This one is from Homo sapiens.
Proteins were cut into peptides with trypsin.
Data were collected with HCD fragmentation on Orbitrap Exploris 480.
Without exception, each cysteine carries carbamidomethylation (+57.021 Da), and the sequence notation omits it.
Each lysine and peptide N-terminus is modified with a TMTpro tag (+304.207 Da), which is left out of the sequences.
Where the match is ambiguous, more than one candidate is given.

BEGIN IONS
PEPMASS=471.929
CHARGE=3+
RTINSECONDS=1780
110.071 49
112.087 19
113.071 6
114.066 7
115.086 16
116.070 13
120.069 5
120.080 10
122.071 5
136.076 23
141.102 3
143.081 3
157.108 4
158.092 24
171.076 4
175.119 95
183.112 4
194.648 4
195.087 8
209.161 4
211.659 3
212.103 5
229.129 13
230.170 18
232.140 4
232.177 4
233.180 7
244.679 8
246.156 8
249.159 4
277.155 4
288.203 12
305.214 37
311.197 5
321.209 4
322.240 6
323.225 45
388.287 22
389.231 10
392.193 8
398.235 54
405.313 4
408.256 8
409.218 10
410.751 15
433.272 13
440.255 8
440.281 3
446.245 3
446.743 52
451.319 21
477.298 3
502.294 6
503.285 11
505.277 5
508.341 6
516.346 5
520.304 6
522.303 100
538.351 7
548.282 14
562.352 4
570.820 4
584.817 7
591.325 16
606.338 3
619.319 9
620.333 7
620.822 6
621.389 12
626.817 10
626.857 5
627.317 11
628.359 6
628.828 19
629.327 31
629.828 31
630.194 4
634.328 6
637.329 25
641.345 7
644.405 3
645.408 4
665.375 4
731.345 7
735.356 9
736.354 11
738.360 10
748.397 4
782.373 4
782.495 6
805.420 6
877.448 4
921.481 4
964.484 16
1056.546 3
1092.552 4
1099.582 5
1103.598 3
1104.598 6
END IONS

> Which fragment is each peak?
y1 at 175.119 | y2 at 246.156 | y3 at 409.218 | y4 at 522.303 | y5 at 637.329 | b1 at 433.272 | b2 at 520.304 | b4^2+ at 389.231 | b5^2+ at 446.743 | b6^2+ at 503.285 | b7^2+ at 584.817 | b8^2+ at 620.333 | y1-18 at 157.108 | y1-17 at 158.092 | y2-17 at 229.129 | y3-17 at 392.193 | y4-17 at 505.277 | y7-17 at 877.448 | y8-17 at 964.484 | b2-18 at 502.294 | internal RN[Deamidated]LY at 548.282 | imm R-17 at 112.087 | imm Y at 136.076 | tag ion at 305.214

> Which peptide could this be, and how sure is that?
QSTRN[Deamidated]LYAR [0.99]

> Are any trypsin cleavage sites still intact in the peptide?
The count is 1, after R4.

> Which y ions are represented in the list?
y1, y2, y3, y4 and y5.